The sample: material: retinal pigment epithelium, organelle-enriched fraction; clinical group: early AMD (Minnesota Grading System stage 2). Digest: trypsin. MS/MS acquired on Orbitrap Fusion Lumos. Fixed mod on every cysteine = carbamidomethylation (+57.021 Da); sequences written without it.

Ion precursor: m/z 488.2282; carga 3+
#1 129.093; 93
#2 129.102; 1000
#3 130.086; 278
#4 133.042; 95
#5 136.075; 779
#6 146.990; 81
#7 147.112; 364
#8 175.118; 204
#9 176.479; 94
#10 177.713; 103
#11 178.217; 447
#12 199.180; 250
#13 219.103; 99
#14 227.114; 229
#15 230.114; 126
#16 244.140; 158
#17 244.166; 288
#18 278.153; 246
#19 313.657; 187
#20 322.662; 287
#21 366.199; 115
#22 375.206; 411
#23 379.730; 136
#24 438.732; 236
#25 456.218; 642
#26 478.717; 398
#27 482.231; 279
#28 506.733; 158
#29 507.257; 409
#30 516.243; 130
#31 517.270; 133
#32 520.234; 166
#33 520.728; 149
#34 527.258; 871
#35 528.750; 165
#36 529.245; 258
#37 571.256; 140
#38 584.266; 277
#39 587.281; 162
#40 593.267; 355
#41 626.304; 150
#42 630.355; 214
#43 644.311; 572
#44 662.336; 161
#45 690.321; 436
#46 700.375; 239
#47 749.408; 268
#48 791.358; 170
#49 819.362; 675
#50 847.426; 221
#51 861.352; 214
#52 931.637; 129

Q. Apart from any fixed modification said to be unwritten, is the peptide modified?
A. Modifications to report: none.

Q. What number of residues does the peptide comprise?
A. Number of residues: 12.

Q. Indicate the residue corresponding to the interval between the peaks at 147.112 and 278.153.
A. Between the peaks lies a gap of 131.041, matching methionine (M), for which the residue mass is 131.040.

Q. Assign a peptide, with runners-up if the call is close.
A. SRPDAYEHTQMK 99%

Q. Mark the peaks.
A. y1 147.11; y2 278.15; y4 507.26; y5 644.31; y5++ 322.66; b2 244.14; b4 456.22; b5 527.26; b6 690.32; b7 819.36; b8++ 478.72; b9++ 529.25; b10++ 593.27; y1-H2O 129.10; y1-NH3 130.09; y5-H2O 626.30; y5-H2O++ 313.66; b2-NH3 227.11; b9-H2O++ 520.23; b9-NH3++ 520.73; b10-H2O++ 584.27; precursor-H2O+++ 482.23; internal TQ 230.11; immonium Y 136.08

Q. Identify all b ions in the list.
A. b2, b4, b5, b6, b7, b8, b9 and b10.

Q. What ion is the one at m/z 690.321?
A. m/z 690.321 = b6; the first 6 residues (SRPDAY), charge 1+.

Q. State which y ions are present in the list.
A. y1, y2, y4 and y5.

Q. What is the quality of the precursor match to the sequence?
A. With a calculated m/z of 488.2296, the error comes to -2.9 ppm.